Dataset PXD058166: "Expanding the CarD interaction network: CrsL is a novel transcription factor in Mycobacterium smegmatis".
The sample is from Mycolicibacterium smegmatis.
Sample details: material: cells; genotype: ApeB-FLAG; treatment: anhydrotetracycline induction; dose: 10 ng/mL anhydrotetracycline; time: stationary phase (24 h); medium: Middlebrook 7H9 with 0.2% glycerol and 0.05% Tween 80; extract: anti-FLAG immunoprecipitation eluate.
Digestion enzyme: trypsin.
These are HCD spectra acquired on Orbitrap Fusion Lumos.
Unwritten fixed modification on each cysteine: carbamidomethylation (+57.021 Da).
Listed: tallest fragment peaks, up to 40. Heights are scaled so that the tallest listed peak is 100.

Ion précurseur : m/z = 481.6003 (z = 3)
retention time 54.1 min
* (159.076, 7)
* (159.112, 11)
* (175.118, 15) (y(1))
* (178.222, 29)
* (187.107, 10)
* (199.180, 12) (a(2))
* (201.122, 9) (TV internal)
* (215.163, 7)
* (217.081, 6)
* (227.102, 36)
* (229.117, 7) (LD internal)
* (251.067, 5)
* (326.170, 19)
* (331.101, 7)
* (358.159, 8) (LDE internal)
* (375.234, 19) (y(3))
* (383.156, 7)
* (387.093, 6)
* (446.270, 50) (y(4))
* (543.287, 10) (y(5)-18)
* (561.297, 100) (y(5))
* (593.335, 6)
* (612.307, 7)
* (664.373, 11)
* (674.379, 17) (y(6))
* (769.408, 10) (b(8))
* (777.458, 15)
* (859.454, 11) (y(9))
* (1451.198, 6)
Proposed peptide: LLDELGGALDATVR (0.90)
Chemical formula: C62H107N17O22 | Calculated mass: 1441.7777 Da | Explained intensity: 58% | Order taken from the database: L1-L5, G6-A8, T12-V13